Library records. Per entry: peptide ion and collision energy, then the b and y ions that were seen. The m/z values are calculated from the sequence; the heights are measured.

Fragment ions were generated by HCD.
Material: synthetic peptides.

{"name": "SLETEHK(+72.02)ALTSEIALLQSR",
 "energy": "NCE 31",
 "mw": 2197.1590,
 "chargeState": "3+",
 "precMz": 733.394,
 "peaks": [[175.119, 9999, "y1"], [201.123, 6450, "b2"], [262.151, 4489, "y2"], [330.166, 1149, "b3"], [390.210, 2237, "y3"], [400.753, 243, "y7++"], [431.214, 254, "b4"], [449.219, 1351, "b7++"], [484.738, 3347, "b8++"], [503.294, 9833, "y4"], [541.280, 895, "b9++"], [591.804, 2946, "b10++"], [616.378, 6298, "y5"], [687.415, 9979, "y6"], [697.315, 1597, "b6"], [699.841, 1446, "b12++"], [751.433, 88, "y13++"], [756.383, 612, "b13++"], [800.499, 5624, "y7"], [848.444, 950, "b15++"], [897.431, 1576, "b7"], [929.541, 818, "y8"], [968.468, 2844, "b8"], [999.529, 1902, "y17++"], [1016.573, 1588, "y9"], [1081.552, 1568, "b9"], [1117.621, 2040, "y10"], [1182.600, 552, "b10"], [1269.632, 230, "b11"], [1398.675, 222, "b12"], [1511.759, 507, "b13"]]}

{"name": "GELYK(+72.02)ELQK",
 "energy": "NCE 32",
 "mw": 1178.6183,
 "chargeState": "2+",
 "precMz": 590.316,
 "peaks": [[147.113, 8261, "y1"], [187.071, 9394, "b2"], [259.153, 551, "y4++"], [275.171, 3130, "y2"], [300.155, 3921, "b3"], [332.171, 225, "b5++"], [388.255, 2059, "y3"], [396.692, 187, "b6++"], [440.742, 2268, "y6++"], [463.219, 608, "b4"], [497.284, 3008, "y7++"], [517.298, 4328, "y4"], [663.335, 355, "b5"], [717.414, 6962, "y5"], [792.377, 683, "b6"], [880.477, 9999, "y6"], [905.461, 792, "b7"], [993.562, 3737, "y7"]]}

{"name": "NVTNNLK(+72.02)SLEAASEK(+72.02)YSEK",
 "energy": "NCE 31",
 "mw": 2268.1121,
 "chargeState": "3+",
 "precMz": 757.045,
 "peaks": [[147.113, 1965, "y1"], [214.119, 6157, "b2"], [276.155, 1535, "y2"], [315.166, 796, "b3"], [363.187, 5981, "y3"], [428.208, 723, "y6++"], [428.730, 1404, "b7++"], [429.209, 1094, "b4"], [471.724, 1565, "y7++"], [507.243, 255, "y8++"], [526.251, 6513, "y4"], [528.788, 176, "b9++"], [542.761, 348, "y9++"], [543.252, 2447, "b5"], [593.309, 945, "b10++"], [628.828, 108, "b11++"], [656.336, 4138, "b6"], [664.346, 202, "b12++"], [726.367, 5717, "y5"], [772.384, 48, "b14++"], [855.409, 3652, "y6"], [856.452, 2971, "b7"], [942.441, 9999, "y7"], [997.489, 36, "b17++"], [1013.479, 5258, "y8"], [1056.568, 168, "b9"], [1078.042, 76, "y18++"], [1084.516, 7348, "y9"], [1185.611, 121, "b10"], [1213.558, 4353, "y10"], [1256.648, 233, "b11"], [1326.642, 363, "y11"], [1413.674, 3313, "y12"], [1613.791, 157, "y13"]]}

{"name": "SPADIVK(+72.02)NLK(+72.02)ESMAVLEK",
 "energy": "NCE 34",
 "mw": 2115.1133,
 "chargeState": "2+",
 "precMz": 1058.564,
 "peaks": [[147.113, 2829, "y1"], [185.092, 2522, "b2"], [256.129, 1236, "b3"], [276.155, 1767, "y2"], [371.156, 9999, "b4"], [389.239, 3640, "y3"], [484.240, 4553, "b5"], [488.308, 1981, "y4"], [559.345, 1617, "y5"], [583.309, 1683, "b6"], [777.417, 1576, "y7"], [783.425, 804, "b7"], [906.460, 1728, "y8"], [1010.552, 1665, "b9"], [1106.576, 1794, "y9"], [1333.703, 2041, "y11"], [1533.819, 1605, "y12"]]}

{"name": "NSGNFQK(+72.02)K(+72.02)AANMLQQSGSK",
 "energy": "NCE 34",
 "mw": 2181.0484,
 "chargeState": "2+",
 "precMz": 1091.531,
 "peaks": [[147.113, 1586, "y1"], [202.082, 2661, "b2"], [234.145, 1352, "y2"], [259.104, 1344, "b3"], [291.166, 2335, "y3"], [373.147, 2298, "b4"], [378.198, 5429, "y4"], [506.257, 3964, "y5"], [520.215, 3423, "b5"], [634.315, 4865, "y6"], [747.400, 3349, "y7"], [848.390, 1279, "b7"], [878.440, 3225, "y8"], [992.483, 5224, "y9"], [1063.520, 5400, "y10"], [1134.557, 9999, "y11"], [1334.673, 5751, "y12"], [1534.789, 3078, "y13"], [1662.848, 832, "y14"]]}

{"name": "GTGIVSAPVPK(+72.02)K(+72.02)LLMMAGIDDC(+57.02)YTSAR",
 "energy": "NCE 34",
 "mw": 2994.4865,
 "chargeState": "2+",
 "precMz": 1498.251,
 "peaks": [[159.076, 2232, "b2"], [175.119, 7167, "y1"], [216.098, 2256, "b3"], [246.156, 1981, "y2"], [329.182, 9999, "b4"], [333.188, 4321, "y3"], [428.250, 5888, "b5"], [434.236, 4826, "y4"], [515.282, 1670, "b6"], [586.320, 4458, "b7"], [597.299, 2793, "y5"], [683.372, 2048, "b8"], [782.441, 2088, "b9"], [1079.609, 696, "b11"], [1157.489, 3972, "y10"]]}

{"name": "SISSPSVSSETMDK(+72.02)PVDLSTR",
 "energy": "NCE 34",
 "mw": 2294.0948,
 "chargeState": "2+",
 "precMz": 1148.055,
 "peaks": [[175.119, 5566, "y1"], [201.123, 4287, "b2"], [276.167, 1302, "y2"], [363.199, 3264, "y3"], [476.283, 9545, "y4"], [591.310, 2619, "y5"], [787.431, 9999, "y7"], [987.547, 7836, "y8"], [1102.574, 3320, "y9"], [1233.614, 1866, "y10"], [1334.662, 3254, "y11"], [1463.705, 1737, "y12"], [1550.737, 3132, "y13"], [1637.769, 5922, "y14"]]}

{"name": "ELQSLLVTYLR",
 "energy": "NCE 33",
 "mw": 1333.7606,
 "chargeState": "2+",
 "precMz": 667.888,
 "peaks": [[175.119, 2229, "y1"], [243.134, 1089, "b2"], [288.203, 1001, "y2"], [371.193, 578, "b3"], [451.266, 1224, "y3"], [458.225, 393, "b4"], [552.314, 4851, "y4"], [571.309, 230, "b5"], [651.382, 6611, "y5"], [764.466, 9999, "y6"], [877.551, 3364, "y7"], [964.583, 8373, "y8"], [1092.641, 3579, "y9"]]}

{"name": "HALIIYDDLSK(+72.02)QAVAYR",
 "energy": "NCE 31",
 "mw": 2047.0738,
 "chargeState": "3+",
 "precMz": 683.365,
 "peaks": [[175.119, 3845, "y1"], [209.103, 3066, "b2"], [254.648, 129, "y4++"], [322.187, 2104, "b3"], [338.182, 2636, "y2"], [356.213, 436, "b6++"], [409.219, 6899, "y3"], [413.727, 174, "b7++"], [435.271, 6323, "b4"], [454.253, 948, "y7++"], [497.769, 226, "y8++"], [508.288, 5117, "y4"], [548.355, 4738, "b5"], [554.311, 96, "y9++"], [571.298, 227, "b10++"], [579.325, 7670, "y5"], [707.383, 9999, "y6"], [711.419, 1919, "b6"], [735.385, 167, "b12++"], [770.904, 198, "b13++"], [826.446, 708, "b7"], [855.957, 193, "b15++"], [907.500, 2759, "y7"], [941.473, 4860, "b8"], [994.532, 5209, "y8"], [1054.557, 2326, "b9"], [1107.616, 75, "y9"], [1141.589, 1705, "b10"], [1222.643, 262, "y10"], [1337.670, 431, "y11"], [1341.705, 189, "b11"], [1540.801, 38, "b13"]]}

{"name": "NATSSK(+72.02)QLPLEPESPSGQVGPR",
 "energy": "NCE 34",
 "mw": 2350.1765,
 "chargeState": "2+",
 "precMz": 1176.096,
 "peaks": [[175.119, 400, "y1"], [186.087, 567, "b2"], [272.172, 210, "y2"], [287.135, 292, "b3"], [428.262, 235, "y4"], [461.199, 212, "b5"], [613.342, 167, "y6"], [661.315, 346, "b6"], [789.374, 536, "b7"], [797.426, 1206, "y8"], [884.458, 2093, "y9"], [902.458, 560, "b8"], [1013.501, 175, "y10"], [1110.554, 6943, "y11"], [1239.596, 1178, "y12"], [1352.680, 291, "y13"], [1449.733, 9999, "y14"], [1562.817, 1250, "y15"], [1690.876, 624, "y16"], [1890.992, 168, "y17"]]}

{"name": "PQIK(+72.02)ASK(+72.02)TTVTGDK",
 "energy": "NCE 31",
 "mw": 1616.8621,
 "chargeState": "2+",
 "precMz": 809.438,
 "peaks": [[147.113, 1168, "y1"], [226.119, 9999, "b2"], [262.140, 345, "y2"], [319.161, 1122, "y3"], [339.203, 3139, "b3"], [361.190, 80, "y7++"], [420.209, 2484, "y4"], [461.248, 76, "y8++"], [499.779, 72, "b8++"], [519.277, 560, "y5"], [539.319, 1783, "b4"], [610.356, 669, "b5"], [620.325, 951, "y6"], [640.341, 229, "y11++"], [650.361, 276, "b11++"], [696.883, 113, "y12++"], [697.388, 338, "b6"], [721.373, 1196, "y7"], [760.912, 168, "y13++"], [897.504, 191, "b7"], [921.489, 607, "y8"], [998.552, 87, "b8"], [1008.521, 2756, "y9"], [1079.558, 2881, "y10"], [1099.599, 179, "b9"], [1198.668, 27, "b10"], [1279.674, 2922, "y11"], [1299.715, 55, "b11"], [1356.737, 10, "b12"], [1392.758, 2510, "y12"], [1471.764, 132, "b13"], [1520.817, 109, "y13"]]}

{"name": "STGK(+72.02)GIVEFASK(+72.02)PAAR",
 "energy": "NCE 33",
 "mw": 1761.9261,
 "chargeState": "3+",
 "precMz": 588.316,
 "peaks": [[175.119, 1366, "y1"], [189.087, 536, "b2"], [207.627, 929, "y4++"], [246.156, 287, "y2"], [307.685, 269, "y5++"], [317.193, 369, "y3"], [351.201, 211, "y6++"], [358.203, 380, "b7++"], [386.719, 145, "y7++"], [414.246, 9999, "y4"], [446.225, 887, "b4"], [460.253, 145, "y8++"], [503.246, 873, "b5"], [614.362, 1825, "y5"], [616.330, 1120, "b6"], [701.394, 6259, "y6"], [715.398, 636, "b7"], [772.431, 3513, "y7"], [844.441, 1235, "b8"], [919.500, 2278, "y8"], [991.509, 315, "b9"], [1048.542, 987, "y9"], [1062.547, 191, "b10"], [1147.611, 192, "y10"]]}

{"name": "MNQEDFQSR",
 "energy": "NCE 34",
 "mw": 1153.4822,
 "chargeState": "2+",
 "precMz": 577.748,
 "peaks": [[175.119, 9999, "y1"], [246.091, 1317, "b2"], [262.151, 2062, "y2"], [374.149, 389, "b3"], [390.210, 1199, "y3"], [391.177, 540, "y6++"], [537.278, 3830, "y4"], [652.305, 4838, "y5"], [781.348, 6337, "y6"], [909.406, 4563, "y7"], [1023.449, 1660, "y8"]]}